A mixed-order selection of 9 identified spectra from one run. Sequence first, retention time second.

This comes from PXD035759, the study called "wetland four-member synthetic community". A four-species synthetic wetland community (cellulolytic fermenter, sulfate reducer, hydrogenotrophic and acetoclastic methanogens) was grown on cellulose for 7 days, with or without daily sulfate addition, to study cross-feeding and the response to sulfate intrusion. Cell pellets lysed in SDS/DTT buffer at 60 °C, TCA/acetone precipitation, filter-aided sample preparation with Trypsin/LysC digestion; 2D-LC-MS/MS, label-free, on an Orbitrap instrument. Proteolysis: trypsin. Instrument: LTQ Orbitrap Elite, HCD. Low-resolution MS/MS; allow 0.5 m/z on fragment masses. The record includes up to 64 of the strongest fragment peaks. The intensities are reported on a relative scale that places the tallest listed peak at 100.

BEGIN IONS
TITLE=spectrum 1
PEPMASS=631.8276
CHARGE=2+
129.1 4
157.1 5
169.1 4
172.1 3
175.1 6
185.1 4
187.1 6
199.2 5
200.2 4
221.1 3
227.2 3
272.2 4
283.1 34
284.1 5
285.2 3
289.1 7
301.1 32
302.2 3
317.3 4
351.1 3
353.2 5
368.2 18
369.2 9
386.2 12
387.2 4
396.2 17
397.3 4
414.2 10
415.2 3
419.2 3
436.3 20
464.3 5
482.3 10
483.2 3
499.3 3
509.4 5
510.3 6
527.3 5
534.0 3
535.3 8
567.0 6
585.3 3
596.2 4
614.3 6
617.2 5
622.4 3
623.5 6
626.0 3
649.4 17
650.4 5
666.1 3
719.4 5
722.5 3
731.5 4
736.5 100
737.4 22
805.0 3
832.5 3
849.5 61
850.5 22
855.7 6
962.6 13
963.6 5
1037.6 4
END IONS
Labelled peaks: 175.1 (y_1), 289.1 (y_2), 436.3 (y_3), 535.3 (y_4), 649.4 (y_5), 736.5 (y_6), 849.5 (y_7), 962.6 (y_8), 187.1 (b_2), 301.1 (b_3), 414.2 (b_4), 527.3 (b_5), 614.3 (b_6), 157.1 (y_1-H2O), 272.2 (y_2-NH3), 419.2 (y_3-NH3), 719.4 (y_6-NH3), 832.5 (y_7-NH3), 169.1 (b_2-H2O), 283.1 (b_3-H2O), 396.2 (b_4-H2O), 509.4 (b_5-H2O), 510.3 (b_5-NH3), 386.2 (a_4), 499.3 (a_5), 415.2 (b_4 isotope), 650.4 (y_5 isotope), 737.4 (y_6 isotope), 850.5 (y_7 isotope), 963.6 (y_8 isotope)
Candidate sequences:
1) EGNLLSNVFNR: 0.99
RT (min): 43.4

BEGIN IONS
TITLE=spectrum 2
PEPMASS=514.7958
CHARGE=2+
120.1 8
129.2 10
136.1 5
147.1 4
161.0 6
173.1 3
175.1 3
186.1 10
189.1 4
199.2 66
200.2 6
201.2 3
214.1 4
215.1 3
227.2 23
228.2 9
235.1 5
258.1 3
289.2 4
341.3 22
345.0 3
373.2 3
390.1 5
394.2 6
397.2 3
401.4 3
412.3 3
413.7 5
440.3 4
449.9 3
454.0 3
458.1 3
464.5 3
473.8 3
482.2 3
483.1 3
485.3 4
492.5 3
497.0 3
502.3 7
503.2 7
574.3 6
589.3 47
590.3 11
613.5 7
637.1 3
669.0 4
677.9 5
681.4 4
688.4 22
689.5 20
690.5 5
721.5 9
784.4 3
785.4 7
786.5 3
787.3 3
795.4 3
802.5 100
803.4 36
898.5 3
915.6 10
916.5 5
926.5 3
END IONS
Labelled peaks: 175.1 (y_1), 289.2 (y_2), 502.3 (y_4), 589.3 (y_5), 688.4 (y_6), 802.5 (y_7), 915.6 (y_8), 227.2 (b_2), 341.3 (b_3), 440.3 (b_4), 485.3 (y_4-NH3), 784.4 (y_7-H2O), 785.4 (y_7-NH3), 898.5 (y_8-NH3), 199.2 (a_2), 590.3 (y_5 isotope), 786.5 (y_7-NH3 isotope), 803.4 (y_7 isotope), 916.5 (y_8 isotope)
Candidate sequences:
1) IINVSNVNR: 0.99
RT (min): 17.0

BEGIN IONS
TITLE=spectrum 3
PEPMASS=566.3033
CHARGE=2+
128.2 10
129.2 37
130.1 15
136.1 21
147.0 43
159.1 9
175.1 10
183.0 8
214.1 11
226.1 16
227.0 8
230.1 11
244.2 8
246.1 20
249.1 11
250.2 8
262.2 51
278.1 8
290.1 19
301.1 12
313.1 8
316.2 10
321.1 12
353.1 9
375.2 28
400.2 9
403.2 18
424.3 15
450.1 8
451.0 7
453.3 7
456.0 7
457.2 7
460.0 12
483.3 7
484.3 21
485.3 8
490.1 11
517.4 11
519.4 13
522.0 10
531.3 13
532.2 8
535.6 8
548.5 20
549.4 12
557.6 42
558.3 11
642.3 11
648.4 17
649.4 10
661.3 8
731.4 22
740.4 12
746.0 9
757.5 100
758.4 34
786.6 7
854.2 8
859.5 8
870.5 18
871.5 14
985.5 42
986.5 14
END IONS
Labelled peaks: 147.0 (y_1), 262.2 (y_2), 375.2 (y_3), 490.1 (y_4), 648.4 (y_6), 484.3 (b_4), 642.3 (b_6), 757.5 (b_7), 870.5 (b_8), 985.5 (b_9), 244.2 (y_2-H2O), 740.4 (b_7-NH3), 129.2 (a_1), 557.6 (precursor-H2O++), 485.3 (b_4 isotope), 758.4 (b_7 isotope), 986.5 (b_9 isotope)
Candidate sequences:
1) RIVDASDIDK: 0.99
RT (min): 16.2

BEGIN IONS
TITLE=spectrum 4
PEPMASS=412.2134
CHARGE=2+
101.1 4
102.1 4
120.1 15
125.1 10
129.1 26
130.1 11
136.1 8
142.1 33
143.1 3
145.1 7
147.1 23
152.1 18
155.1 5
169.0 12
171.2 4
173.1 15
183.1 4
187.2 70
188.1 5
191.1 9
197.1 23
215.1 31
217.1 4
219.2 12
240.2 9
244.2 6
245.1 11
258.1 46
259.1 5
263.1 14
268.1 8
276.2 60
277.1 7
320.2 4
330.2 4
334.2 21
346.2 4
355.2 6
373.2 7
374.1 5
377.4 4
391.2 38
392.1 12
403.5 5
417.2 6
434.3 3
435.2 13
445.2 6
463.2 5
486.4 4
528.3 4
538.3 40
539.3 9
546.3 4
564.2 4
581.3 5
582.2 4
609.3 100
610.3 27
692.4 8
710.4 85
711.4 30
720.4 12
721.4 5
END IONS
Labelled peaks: 147.1 (y_1), 276.2 (y_2), 391.2 (y_3), 538.3 (y_4), 609.3 (y_5), 710.4 (y_6), 215.1 (b_2), 129.1 (y_1-H2O), 373.2 (y_3-H2O), 692.4 (y_6-H2O), 197.1 (b_2-H2O), 268.1 (b_3-H2O), 187.2 (a_2), 258.1 (a_3), 120.1 (immonium F), 392.1 (y_3 isotope), 539.3 (y_4 isotope), 610.3 (y_5 isotope), 711.4 (y_6 isotope)
Candidate sequences:
1) LTAFDEK: 0.99
RT (min): 15.7

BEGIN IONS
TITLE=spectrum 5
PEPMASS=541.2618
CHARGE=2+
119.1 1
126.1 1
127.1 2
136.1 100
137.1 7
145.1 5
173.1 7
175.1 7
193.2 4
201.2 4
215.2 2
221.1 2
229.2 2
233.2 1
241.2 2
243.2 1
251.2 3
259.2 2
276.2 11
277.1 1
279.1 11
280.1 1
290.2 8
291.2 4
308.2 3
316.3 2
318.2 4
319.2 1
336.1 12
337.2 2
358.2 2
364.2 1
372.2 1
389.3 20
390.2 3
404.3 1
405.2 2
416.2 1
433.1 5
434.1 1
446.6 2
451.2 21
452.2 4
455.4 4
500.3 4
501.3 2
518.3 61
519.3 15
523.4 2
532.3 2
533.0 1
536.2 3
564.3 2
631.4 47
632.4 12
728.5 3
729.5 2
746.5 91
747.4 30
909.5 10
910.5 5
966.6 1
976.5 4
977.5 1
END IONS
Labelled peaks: 175.1 (y_1), 276.2 (y_2), 389.3 (y_3), 518.3 (y_4), 631.4 (y_5), 746.5 (y_6), 909.5 (y_7), 455.4 (y_7++), 173.1 (b_2), 336.1 (b_3), 451.2 (b_4), 564.3 (b_5), 259.2 (y_2-NH3), 500.3 (y_4-H2O), 728.5 (y_6-H2O), 318.2 (b_3-H2O), 433.1 (b_4-H2O), 145.1 (a_2), 308.2 (a_3), 536.2 (a_5), 532.3 (precursor-H2O++), 136.1 (immonium Y), 390.2 (y_3 isotope), 434.1 (b_4-H2O isotope), 452.2 (b_4 isotope), 519.3 (y_4 isotope), 632.4 (y_5 isotope), 747.4 (y_6 isotope), 910.5 (y_7 isotope)
Candidate sequences:
1) DGYDIELTR: 0.99
RT (min): 29.6

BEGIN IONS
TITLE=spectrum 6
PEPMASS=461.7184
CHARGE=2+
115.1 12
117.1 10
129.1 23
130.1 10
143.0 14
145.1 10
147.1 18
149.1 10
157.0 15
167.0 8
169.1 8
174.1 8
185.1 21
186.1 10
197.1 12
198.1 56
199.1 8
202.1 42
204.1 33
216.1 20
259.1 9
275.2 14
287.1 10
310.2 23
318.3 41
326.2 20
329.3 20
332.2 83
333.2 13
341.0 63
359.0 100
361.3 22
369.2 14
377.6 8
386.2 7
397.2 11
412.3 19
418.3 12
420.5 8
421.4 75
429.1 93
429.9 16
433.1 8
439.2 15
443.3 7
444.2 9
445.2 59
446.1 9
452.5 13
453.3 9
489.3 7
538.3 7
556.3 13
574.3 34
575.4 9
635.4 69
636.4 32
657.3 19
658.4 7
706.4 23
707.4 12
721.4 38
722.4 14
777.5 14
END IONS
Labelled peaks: 147.1 (y_1), 204.1 (y_2), 275.2 (y_3), 332.2 (y_4), 445.2 (y_5), 574.3 (y_6), 721.4 (y_7), 361.3 (y_7++), 418.3 (y_8++), 202.1 (b_2), 129.1 (y_1-H2O), 556.3 (y_6-H2O), 185.1 (b_2-NH3), 174.1 (a_2), 446.1 (y_5 isotope), 575.4 (y_6 isotope), 722.4 (y_7 isotope)
Candidate sequences:
1) SNM(ox)EIGAGK: 0.99
RT (min): 11.6

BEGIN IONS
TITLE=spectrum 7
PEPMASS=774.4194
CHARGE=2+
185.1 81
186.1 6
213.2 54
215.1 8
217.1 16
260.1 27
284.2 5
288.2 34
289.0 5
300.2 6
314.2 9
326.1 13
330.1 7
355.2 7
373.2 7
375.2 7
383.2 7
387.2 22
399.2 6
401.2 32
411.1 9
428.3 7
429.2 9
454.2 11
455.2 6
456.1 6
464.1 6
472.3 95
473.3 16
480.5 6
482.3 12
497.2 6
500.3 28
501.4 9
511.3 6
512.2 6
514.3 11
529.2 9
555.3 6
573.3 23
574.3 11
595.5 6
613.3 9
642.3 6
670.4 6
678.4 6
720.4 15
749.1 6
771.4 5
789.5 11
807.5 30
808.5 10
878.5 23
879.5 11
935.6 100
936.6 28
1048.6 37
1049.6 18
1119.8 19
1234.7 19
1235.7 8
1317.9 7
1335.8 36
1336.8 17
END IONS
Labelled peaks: 260.1 (y_2), 375.2 (y_3), 472.3 (y_4), 573.3 (y_5), 720.4 (y_6), 807.5 (y_7), 878.5 (y_8), 935.6 (y_9), 1048.6 (y_10), 1119.8 (y_11), 1234.7 (y_12), 1335.8 (y_13), 213.2 (b_2), 314.2 (b_3), 429.2 (b_4), 500.3 (b_5), 613.3 (b_6), 670.4 (b_7), 454.2 (y_4-H2O), 555.3 (y_5-H2O), 789.5 (y_7-H2O), 1317.9 (y_13-H2O), 411.1 (b_4-H2O), 482.3 (b_5-H2O), 595.5 (b_6-H2O), 185.1 (a_2), 401.2 (a_4), 473.3 (y_4 isotope), 501.4 (b_5 isotope), 574.3 (y_5 isotope), 808.5 (y_7 isotope), 879.5 (y_8 isotope), 936.6 (y_9 isotope), 1049.6 (y_10 isotope), 1235.7 (y_12 isotope), 1336.8 (y_13 isotope)
Candidate sequences:
1) VITDALGASFTPDLK: 0.99
RT (min): 45.4

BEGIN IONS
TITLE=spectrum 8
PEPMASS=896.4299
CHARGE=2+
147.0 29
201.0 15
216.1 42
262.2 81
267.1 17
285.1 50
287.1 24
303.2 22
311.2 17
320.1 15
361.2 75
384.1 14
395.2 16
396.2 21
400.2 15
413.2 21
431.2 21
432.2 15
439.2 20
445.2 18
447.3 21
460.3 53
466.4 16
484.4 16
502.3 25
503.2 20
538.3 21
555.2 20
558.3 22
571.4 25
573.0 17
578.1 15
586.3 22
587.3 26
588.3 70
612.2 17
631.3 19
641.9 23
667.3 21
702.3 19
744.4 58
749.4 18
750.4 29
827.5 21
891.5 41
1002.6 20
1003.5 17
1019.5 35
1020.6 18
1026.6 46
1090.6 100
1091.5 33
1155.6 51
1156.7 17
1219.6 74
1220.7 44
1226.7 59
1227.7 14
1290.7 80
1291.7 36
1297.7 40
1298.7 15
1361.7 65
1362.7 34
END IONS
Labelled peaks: 147.0 (y_1), 262.2 (y_2), 361.2 (y_3), 460.3 (y_4), 588.3 (y_5), 744.4 (y_7), 891.5 (y_8), 1019.5 (y_9), 1090.6 (y_10), 1219.6 (y_11), 1290.7 (y_12), 1361.7 (y_13), 216.1 (b_3), 303.2 (b_4), 431.2 (b_5), 502.3 (b_6), 702.3 (b_8), 285.1 (b_4-H2O), 413.2 (b_5-H2O), 1020.6 (y_9 isotope), 1091.5 (y_10 isotope), 1220.7 (y_11 isotope), 1291.7 (y_12 isotope), 1362.7 (y_13 isotope)
Candidate sequences:
1) GASSQAAEAQM(ox)GVQVVDK: 0.99
RT (min): 20.5

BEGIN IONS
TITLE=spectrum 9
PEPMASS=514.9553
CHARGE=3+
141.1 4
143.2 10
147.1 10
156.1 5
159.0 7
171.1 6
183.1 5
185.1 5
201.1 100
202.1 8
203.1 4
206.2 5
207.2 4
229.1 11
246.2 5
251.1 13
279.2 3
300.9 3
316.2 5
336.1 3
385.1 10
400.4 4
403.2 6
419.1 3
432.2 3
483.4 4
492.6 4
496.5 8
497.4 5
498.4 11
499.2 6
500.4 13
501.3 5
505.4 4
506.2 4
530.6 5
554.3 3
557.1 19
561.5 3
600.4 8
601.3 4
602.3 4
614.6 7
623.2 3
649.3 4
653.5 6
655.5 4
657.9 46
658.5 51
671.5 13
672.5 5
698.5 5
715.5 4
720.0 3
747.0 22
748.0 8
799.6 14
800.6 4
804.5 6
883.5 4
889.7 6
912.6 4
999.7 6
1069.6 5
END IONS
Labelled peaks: 147.1 (y_1), 246.2 (y_2), 432.2 (y_3), 600.4 (y_5), 671.5 (y_6), 799.6 (y_7), 400.4 (y_7++), 912.6 (y_8), 999.7 (y_9), 500.4 (y_9++), 557.1 (y_10++), 614.6 (y_11++), 657.9 (y_12++), 229.1 (b_2), 316.2 (b_3), 201.1 (a_2), 159.0 (immonium W), 601.3 (y_5 isotope), 672.5 (y_6 isotope), 800.6 (y_7 isotope)
Candidate sequences:
1) DISDISIKAPAWVK: 0.99
RT (min): 45.4